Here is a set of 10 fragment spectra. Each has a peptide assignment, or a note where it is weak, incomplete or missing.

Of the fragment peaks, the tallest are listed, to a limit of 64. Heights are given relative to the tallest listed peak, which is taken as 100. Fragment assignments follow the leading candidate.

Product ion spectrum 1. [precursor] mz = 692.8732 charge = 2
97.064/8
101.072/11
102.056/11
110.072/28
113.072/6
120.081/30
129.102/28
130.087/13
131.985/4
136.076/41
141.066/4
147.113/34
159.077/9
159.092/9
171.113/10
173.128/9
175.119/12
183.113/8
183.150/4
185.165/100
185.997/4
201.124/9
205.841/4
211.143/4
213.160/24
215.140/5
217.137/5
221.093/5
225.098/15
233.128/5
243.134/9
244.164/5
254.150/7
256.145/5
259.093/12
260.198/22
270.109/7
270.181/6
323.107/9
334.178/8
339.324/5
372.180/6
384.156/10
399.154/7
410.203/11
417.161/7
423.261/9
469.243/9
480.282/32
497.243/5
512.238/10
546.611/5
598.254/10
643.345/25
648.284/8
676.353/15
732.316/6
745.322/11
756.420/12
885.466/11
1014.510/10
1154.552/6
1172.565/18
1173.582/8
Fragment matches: 102.06 is imm E; 129.10 is y1-H2O; 130.09 is y1-NH3; 136.08 is imm Y; 141.07 is internal-GT-H2O; 147.11 is y1; 159.08 is internal-GT; 171.11 is internal-LG; 185.17 is a2; 213.16 is b2; 215.14 is internal-EL-CO; 221.09 is internal-YG; 243.13 is internal-EL; 259.09 is internal-EE; 260.20 is y2; 270.18 is b3; 334.18 is internal-LYG; 384.16 is internal-YGY; 417.16 is internal-GTEE; 423.26 is y3; 480.28 is y4; 497.24 is internal-LYGY; 643.35 is y5; 885.47 is y7; 1014.51 is y8
Suggested sequence: VLGTEELYGYLK
Confidence: near certain
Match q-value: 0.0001
Protein match: Casein kinase II subunit alpha' (CSNK2A2, P19784)

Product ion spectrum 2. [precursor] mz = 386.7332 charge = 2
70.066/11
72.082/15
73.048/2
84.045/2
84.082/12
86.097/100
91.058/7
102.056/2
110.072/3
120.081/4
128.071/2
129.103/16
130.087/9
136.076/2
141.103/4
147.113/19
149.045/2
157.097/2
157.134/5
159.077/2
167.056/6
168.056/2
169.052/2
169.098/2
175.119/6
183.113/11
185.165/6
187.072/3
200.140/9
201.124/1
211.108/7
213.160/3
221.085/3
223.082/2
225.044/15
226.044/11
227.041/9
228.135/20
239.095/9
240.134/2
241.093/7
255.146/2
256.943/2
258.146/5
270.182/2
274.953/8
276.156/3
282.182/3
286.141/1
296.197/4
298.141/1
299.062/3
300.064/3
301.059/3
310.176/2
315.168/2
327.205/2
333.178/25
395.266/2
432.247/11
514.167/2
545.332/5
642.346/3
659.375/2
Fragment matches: 72.08 is imm V; 84.05 is imm E-H2O; 84.08 is imm K-NH3; 86.10 is imm L/I; 102.06 is imm E; 129.10 is y1-H2O; 130.09 is y1-NH3; 147.11 is y1; 157.10 is internal-VG; 159.08 is internal-GE-CO; 185.17 is internal-LV-CO; 187.07 is internal-GE; 200.14 is a2; 211.11 is b2-NH3; 213.16 is internal-LV; 228.14 is b2; 258.15 is y2-H2O; 270.18 is internal-LVG; 276.16 is y2; 286.14 is internal-VGE; 315.17 is y3-H2O; 327.21 is internal-NLV; 333.18 is y3; 432.25 is y4; 545.33 is y5; 642.35 is y6-NH3; 659.38 is y6
Suggested sequence: LNLVGEK
Confidence: near certain
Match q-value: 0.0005
Protein match: Translation machinery-associated protein 16 (TMA16, Q96EY4)

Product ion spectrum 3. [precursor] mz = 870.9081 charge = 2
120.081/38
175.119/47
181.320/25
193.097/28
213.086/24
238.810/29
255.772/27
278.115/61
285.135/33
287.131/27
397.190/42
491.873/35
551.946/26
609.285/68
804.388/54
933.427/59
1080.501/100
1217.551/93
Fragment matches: 120.08 is imm F; 175.12 is y1; 193.10 is a2; 278.12 is b3; 285.14 is internal-HF; 287.13 is y2-NH3; 609.29 is y10²⁺; 804.39 is y7; 933.43 is y8; 1080.50 is y9; 1217.55 is y10
Suggested sequence: GYGFVHFETQEAAER
Confidence: very likely
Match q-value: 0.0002
Protein match: Polyadenylate-binding protein 1 (PABPC1, P11940)

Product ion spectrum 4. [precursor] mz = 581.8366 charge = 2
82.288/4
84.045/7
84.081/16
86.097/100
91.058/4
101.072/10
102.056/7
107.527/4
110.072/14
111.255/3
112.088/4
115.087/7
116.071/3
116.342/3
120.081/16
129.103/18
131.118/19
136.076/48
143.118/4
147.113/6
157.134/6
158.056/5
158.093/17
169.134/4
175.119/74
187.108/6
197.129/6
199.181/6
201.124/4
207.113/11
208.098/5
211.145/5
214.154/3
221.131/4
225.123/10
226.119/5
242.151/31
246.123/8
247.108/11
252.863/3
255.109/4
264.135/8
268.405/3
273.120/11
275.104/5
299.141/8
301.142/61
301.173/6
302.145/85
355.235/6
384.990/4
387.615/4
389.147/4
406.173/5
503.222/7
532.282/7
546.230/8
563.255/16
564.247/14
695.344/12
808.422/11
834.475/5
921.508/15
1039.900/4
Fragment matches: 84.05 is imm Q-NH3; 86.10 is imm L/I; 101.07 is imm Q; 112.09 is imm R-NH3; 136.08 is imm Y; 158.09 is y1-NH3; 175.12 is y1; 214.15 is a2; 225.12 is b2-NH3; 242.15 is b2; 355.24 is b3; 532.28 is y5; 695.34 is y6; 808.42 is y7; 921.51 is y8
Suggested sequence: LQLLYSNGVR
Confidence: near certain
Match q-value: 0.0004

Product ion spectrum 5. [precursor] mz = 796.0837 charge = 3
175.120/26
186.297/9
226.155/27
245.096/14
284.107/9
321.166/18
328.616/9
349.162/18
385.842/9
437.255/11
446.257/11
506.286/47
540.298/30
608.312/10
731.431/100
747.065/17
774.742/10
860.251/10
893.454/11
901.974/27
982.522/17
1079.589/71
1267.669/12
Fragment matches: 175.12 is y1; 226.16 is internal-PK; 245.10 is b2; 284.11 is b3-H2O; 349.16 is internal-PGGH; 437.26 is internal-PGGPK; 506.29 is y4; 540.30 is y10²⁺; 731.43 is y6; 747.07 is y24³⁺; 774.74 is prec-CH4SO³⁺; 893.45 is y19-NH3²⁺; 901.97 is y19²⁺; 1079.59 is y10; 1267.67 is y12
Suggested sequence: M(+15.99)PGGPKPGGGPGLSTPGGHPKPPHR
Confidence: very likely
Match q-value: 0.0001
Protein match: Splicing factor, proline- and glutamine-rich (SFPQ, P23246)

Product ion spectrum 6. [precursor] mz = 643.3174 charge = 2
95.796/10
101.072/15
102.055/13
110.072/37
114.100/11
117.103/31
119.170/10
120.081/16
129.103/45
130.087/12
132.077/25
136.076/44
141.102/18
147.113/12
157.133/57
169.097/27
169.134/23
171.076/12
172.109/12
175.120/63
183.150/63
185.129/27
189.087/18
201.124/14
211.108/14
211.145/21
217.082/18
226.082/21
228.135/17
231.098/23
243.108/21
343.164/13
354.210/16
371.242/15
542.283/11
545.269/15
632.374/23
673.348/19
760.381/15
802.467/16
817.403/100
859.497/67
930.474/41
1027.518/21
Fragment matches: 102.06 is a1; 175.12 is y1; 231.10 is a2; 371.24 is y3; 673.35 is y6; 760.38 is y7; 817.40 is y8
Suggested sequence: EEPLGSGMNPVR
Confidence: near certain
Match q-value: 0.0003
Protein match: Transcription factor COE3 (EBF3, Q9H4W6)

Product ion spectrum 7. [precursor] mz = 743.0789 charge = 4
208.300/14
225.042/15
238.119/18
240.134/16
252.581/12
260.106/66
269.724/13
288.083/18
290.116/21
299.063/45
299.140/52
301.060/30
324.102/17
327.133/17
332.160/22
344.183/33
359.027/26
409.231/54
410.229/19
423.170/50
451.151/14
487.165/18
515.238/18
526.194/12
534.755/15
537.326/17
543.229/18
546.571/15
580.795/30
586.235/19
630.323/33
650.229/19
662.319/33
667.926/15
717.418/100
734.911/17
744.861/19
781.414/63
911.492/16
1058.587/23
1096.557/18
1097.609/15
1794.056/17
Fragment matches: 260.11 is b2; 288.08 is internal-DGD; 409.23 is y3; 423.17 is b3; 487.17 is internal-C(+57.02)YY; 537.33 is y4; 580.80 is y10²⁺; 586.24 is b4; 630.32 is y11-CH4SO²⁺; 650.23 is internal-C(+57.02)YYY; 662.32 is y11²⁺; 717.42 is y6-CH4SO; 781.41 is y6; 911.49 is y8-CH4SO
Suggested sequence: VC(+57.02)YYYDGDIGNYYYGQGHPM(+15.99)KPHR
Confidence: very likely
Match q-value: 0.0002
Protein match: Histone deacetylase 2 (HDAC2, Q92769)

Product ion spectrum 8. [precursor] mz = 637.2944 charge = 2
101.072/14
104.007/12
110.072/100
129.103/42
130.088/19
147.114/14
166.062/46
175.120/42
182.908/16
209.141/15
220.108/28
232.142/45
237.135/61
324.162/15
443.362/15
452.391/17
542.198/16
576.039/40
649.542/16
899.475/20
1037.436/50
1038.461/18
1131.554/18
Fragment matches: 110.07 is imm H; 175.12 is y1; 209.14 is a2; 232.14 is y2; 237.14 is b2; 324.16 is b3; 1037.44 is y9
Suggested sequence: VHSVAWSC(+57.02)DGR
Confidence: very likely
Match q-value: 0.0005
Protein match: THO complex subunit 3 (THOC3, Q96J01)

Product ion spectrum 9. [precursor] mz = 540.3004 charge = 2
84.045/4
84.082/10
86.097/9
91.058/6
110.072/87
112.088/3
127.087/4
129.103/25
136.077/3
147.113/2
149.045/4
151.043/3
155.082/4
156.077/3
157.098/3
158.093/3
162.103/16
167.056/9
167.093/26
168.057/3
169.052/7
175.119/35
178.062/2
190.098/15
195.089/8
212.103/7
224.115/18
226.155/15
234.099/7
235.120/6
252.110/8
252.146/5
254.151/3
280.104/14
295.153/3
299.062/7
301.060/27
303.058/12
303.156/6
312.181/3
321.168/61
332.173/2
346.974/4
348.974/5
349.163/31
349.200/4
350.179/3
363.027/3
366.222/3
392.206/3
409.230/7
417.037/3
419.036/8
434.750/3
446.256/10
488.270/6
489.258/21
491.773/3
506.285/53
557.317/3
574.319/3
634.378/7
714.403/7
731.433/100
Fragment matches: none made
Suggested sequence: no peptide assigned

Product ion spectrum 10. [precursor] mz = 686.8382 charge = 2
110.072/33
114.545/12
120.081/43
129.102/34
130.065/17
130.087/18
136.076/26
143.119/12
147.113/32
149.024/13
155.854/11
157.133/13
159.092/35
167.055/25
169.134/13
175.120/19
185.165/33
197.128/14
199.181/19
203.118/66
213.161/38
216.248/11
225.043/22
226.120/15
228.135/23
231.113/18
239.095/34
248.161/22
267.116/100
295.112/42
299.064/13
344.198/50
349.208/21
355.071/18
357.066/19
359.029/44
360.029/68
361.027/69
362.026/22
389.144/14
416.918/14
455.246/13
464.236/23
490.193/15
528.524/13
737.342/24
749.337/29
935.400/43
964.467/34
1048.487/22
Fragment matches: none made
Suggested sequence: no peptide assigned

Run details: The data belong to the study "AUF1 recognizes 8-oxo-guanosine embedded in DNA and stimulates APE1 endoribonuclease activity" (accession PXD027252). The sample derives from Homo sapiens. Cleaved with trypsin. Acquired on Q Exactive with HCD.